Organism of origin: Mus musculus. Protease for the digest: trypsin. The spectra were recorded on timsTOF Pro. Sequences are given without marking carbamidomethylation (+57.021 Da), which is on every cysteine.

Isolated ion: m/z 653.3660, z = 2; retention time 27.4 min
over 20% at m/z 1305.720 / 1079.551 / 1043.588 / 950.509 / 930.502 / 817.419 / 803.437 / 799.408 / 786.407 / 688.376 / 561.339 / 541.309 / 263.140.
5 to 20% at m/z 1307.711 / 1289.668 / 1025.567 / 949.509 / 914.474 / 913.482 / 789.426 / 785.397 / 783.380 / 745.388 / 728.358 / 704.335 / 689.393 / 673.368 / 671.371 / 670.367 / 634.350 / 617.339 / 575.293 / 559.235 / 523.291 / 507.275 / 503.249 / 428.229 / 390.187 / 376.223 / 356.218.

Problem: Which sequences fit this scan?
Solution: LLEFNQGKLPF
Match confidence: 99%

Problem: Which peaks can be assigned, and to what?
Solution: [(1043.588, "b9"), (263.140, "y2"), (1305.720, "precursor"), (930.502, "b8"), (803.437, "y7"), (1079.551, "y9"), (561.339, "y5"), (950.509, "y8"), (786.407, "y7-NH3"), (356.218, "b3"), (745.388, "b6"), (728.358, "b6-NH3"), (376.223, "y3"), (689.393, "y6"), (913.482, "b8-NH3")]

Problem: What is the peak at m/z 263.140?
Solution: Identity of m/z 263.140: y2 - the last 2 residues (PF), charge 1+.

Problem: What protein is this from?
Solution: Glycine--tRNA ligase (Gars1, Q9CZD3), residues 301 to 311.

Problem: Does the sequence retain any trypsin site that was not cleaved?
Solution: The missed-cleavage count is 1, with no cut after K8.